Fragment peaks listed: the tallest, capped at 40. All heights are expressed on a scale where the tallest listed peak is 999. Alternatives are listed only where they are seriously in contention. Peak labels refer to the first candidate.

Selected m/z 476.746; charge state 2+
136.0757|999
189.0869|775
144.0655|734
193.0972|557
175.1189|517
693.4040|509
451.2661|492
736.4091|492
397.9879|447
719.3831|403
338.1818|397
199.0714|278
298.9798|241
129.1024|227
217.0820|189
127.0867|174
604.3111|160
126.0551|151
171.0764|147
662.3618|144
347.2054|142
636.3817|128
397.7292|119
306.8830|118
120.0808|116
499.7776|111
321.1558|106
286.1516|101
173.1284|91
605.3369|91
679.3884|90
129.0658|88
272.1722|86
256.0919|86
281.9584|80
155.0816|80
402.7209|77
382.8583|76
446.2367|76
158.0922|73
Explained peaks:
y1 175.1189
y2 338.1818
y3 451.2661
y5 679.3884
y6 736.4091
b2 217.0820
y1-NH3 158.0922
y2-NH3 321.1558
y4-NH3 605.3369
y5-NH3 662.3618
y6-NH3 719.3831
b2-H2O 199.0714
b3-H2O 256.0919
a2 189.0869
internal GGK(carb) 286.1516
immonium Y 136.0757
Interpretation: DTGGK(carb)IYR
Posterior probability: 90%
Modified residues: carbamylation on K5
Calculated monoisotopic mass: 951.4774 Da
Share of listed intensity explained: 53%
Backbone bonds with an ion: 5 of 7
Species: Salpingoeca rosetta
Measured neutral mass: 951.477 Da

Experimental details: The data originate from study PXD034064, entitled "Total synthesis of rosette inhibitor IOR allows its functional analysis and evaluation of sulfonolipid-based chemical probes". The enzyme used for digestion was trypsin.